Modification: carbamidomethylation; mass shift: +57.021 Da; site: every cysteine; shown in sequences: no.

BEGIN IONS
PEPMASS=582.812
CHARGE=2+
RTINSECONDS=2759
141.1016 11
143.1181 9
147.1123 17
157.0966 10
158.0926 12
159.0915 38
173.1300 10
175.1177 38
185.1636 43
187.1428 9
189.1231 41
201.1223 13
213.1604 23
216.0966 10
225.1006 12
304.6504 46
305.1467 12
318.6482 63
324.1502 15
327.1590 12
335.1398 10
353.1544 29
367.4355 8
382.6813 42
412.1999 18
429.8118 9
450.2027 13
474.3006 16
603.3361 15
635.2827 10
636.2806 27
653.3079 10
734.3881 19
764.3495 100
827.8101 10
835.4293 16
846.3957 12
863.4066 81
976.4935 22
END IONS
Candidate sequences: {"HSQPWQVLVA": 0.99}
Elemental formula: C54H81N15O14
Theoretical neutral mass: 1163.6087 Da
Cleavages seen: 7 of 9
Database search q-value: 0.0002
Taxon: Homo sapiens
Termini: one end was not made by the enzyme
Explained peaks:
| m/z | ion |
|---|---|
| 159.0915 | immonium W |
| 185.1636 | int. VL-CO |
| 189.1231 | y2 |
| 213.1604 | int. VL |
| 216.0966 | int. SQ |
| 225.1006 | b2 |
| 318.6482 | b5++ |
| 335.1398 | b3-H2O |
| 353.1544 | b3 |
| 382.6813 | b6++ |
| 450.2027 | b4 |
| 636.2806 | b5 |
| 764.3495 | b6 |
| 846.3957 | b7-NH3 |
| 863.4066 | b7 |
| 976.4935 | b8 |

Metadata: Sample species: Homo sapiens. The sample: material: seminal plasma; clinical group: healthy normozoospermic fertile. Proteins were subjected to digestion with trypsin. Acquisition instrument: Q Exactive HF.